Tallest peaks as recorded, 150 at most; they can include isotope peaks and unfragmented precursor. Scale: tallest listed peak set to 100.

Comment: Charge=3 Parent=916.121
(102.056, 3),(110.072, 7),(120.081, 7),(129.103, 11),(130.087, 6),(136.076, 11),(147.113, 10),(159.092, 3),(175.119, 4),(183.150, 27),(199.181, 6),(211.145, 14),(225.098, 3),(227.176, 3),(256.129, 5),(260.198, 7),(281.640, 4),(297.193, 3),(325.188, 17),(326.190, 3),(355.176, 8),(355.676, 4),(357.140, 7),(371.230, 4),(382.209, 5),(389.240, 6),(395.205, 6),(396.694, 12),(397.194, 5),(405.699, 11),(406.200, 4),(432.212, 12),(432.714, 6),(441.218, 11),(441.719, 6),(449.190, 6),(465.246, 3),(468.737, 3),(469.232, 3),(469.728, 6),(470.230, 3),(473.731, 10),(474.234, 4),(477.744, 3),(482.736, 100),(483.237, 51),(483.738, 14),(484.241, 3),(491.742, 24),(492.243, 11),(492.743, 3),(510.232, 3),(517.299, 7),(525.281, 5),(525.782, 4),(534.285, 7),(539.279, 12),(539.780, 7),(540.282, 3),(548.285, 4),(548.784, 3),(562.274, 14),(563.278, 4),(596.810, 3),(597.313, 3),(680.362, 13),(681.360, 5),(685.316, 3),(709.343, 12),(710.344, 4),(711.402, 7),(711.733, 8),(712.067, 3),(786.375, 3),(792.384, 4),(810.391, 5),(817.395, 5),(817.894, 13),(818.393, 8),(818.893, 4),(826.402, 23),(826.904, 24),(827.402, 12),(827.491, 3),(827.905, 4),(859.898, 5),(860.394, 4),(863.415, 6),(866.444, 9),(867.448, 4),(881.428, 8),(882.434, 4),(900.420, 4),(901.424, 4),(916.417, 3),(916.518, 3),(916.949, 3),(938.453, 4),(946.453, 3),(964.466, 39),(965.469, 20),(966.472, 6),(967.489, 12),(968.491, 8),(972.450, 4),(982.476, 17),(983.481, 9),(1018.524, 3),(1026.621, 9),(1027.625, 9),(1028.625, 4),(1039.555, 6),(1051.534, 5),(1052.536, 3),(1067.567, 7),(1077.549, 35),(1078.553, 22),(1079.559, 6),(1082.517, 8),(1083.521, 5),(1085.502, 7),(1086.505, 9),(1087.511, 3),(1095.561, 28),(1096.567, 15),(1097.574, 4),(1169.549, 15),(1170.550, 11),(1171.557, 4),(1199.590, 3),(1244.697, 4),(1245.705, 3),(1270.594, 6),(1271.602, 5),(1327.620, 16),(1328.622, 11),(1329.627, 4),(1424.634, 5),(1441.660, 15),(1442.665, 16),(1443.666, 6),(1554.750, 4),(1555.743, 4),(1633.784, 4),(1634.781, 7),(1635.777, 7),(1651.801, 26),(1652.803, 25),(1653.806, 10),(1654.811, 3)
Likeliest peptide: HSSHLFTATIPLNGTSDTWYQELK
ID confidence: 99%
Modified residues: none; Elemental formula: C124H184N32O39; Matched intensity: 84%; Bond coverage: 21 of 23; From protein: Tight junction protein ZO-3 (TJP3, O95049); Residues: 734-757; Organism: Homo sapiens; Residues whose order the peaks leave open: H1-S2, S3-H4
Fragment matches:
102.06 Imm-E
110.07 Imm-H
120.08 Imm-F
129.10 y1-H2O
130.09 y1-NH3
136.08 Imm-Y
147.11 y1
159.09 Imm-W
183.15 int. IP-CO
211.15 int. IP
225.10 b2
260.20 y2
281.64 b5^2+
325.19 int. PLN
326.19 int. PLN 13C
355.18 b6^2+
355.68 b6^2+ 13C
371.23 y3-H2O
382.21 int. PLNG
389.24 y3
396.69 b7-H2O^2+
397.19 b7-H2O^2+ 13C
405.70 b7^2+
406.20 b7^2+ 13C
432.21 b8-H2O^2+
432.71 b8-H2O^2+ 13C
441.22 b8^2+
441.72 b8^2+ 13C
449.19 b4
482.74 b9-H2O^2+
483.24 b9-H2O^2+ 13C
483.74 b9-H2O^2+ 13C2
484.24 b9-H2O^2+ 13C3
491.74 b9^2+
492.24 b9^2+ 13C
492.74 b9^2+ 13C2
517.30 y4
539.28 b10-H2O^2+
539.78 b10-H2O^2+ 13C
540.28 b10-H2O^2+ 13C2
548.29 b10^2+
548.78 b10^2+ 13C
562.27 b5
563.28 b5 13C
596.81 b11^2+
597.31 b11^2+ 13C
680.36 y5
681.36 y5 13C
709.34 b6
710.34 b6 13C
792.38 b7-H2O
810.39 b7
817.40 y14-H2O^2+
817.89 y14-NH3^2+
818.39 y14-NH3^2+ 13C
818.89 y14-NH3^2+ 13C2
826.40 y14^2+
826.90 y14^2+ 13C
827.40 y14^2+ 13C2
827.91 y14^2+ 13C3
863.42 b8-H2O
866.44 y6
867.45 y6 13C
881.43 b8
882.43 b8 13C
964.47 b9-H2O
965.47 b9-H2O 13C
966.47 b9-H2O 13C2
967.49 y7
968.49 y7 13C
982.48 b9
983.48 b9 13C
1067.57 a10
1077.55 b10-H2O
1078.55 b10-H2O 13C
1079.56 b10-H2O 13C2
1082.52 y8
1083.52 y8 13C
1095.56 b10
1096.57 b10 13C
1097.57 b10 13C2
1169.55 y9
1170.55 y9 13C
1171.56 y9 13C2
1270.59 y10
1271.60 y10 13C
1327.62 y11
1328.62 y11 13C
1329.63 y11 13C2
1424.63 y12-NH3
1441.66 y12
1442.67 y12 13C
1443.67 y12 13C2
1554.75 y13
1555.74 y13 13C
1633.78 y14-H2O
1634.78 y14-NH3
1635.78 y14-NH3 13C
1651.80 y14
1652.80 y14 13C
1653.81 y14 13C2
1654.81 y14 13C3

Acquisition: Material from Homo sapiens was analysed. Conditions of this sample: material: bladder tissue; method: LC-MS/MS, Q Exactive HF. Proteins were proteolysed with trypsin. MS/MS fragmentation: HCD.